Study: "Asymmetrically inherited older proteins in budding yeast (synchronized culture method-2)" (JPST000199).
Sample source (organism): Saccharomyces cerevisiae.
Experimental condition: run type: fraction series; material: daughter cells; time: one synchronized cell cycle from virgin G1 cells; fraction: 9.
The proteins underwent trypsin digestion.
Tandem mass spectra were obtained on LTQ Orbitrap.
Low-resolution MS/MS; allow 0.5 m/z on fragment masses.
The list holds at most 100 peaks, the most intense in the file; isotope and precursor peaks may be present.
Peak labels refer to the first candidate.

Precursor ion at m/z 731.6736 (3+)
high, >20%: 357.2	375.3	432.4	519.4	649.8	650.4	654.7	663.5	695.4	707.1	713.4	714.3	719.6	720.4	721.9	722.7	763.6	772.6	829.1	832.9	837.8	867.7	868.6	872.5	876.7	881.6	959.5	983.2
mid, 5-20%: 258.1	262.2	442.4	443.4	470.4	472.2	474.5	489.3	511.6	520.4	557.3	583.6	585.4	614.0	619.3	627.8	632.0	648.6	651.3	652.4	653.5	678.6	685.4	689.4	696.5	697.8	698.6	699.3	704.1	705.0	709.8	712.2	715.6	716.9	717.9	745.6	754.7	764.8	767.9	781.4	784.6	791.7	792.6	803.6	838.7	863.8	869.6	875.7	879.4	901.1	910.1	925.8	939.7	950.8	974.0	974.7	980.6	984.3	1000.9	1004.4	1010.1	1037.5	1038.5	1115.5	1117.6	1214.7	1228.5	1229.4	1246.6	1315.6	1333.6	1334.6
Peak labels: 375.3 -> y3; 432.4 -> y4; 519.4 -> y5; 650.4 -> y6; 781.4 -> y7; 868.6 -> y8; 470.4 -> y9²⁺; 585.4 -> y11²⁺; 784.6 -> y14²⁺; 832.9 -> y15²⁺; 876.7 -> y16²⁺; 983.2 -> y18²⁺; 442.4 -> b4; 763.6 -> b7; 627.8 -> b11²⁺; 663.5 -> b12²⁺; 772.6 -> b14²⁺; 837.8 -> b15²⁺; 881.6 -> b16²⁺; 910.1 -> b17²⁺; 959.5 -> b18²⁺; 1010.1 -> b19²⁺; 829.1 -> b15-H2O²⁺; 872.5 -> b16-H2O²⁺; 901.1 -> b17-H2O²⁺; 950.8 -> b18-H2O²⁺; 707.1 -> b13²⁺ or y13-H2O²⁺; 520.4 -> y5 M+1; 651.3 -> y6 M+1; 869.6 -> y8 M+1
Likeliest peptide: VENVSPHFNETASMMSGVTR
Confidence: 0.99
Explained intensity: 44%; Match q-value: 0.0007; Source protein: Protein CASP (COY1, P34237); Protein positions: 438-457; Neutral mass: 2191.999 Da; Residues whose order the peaks leave open: V1-E2, N3-V4, F8-N9, E10-T11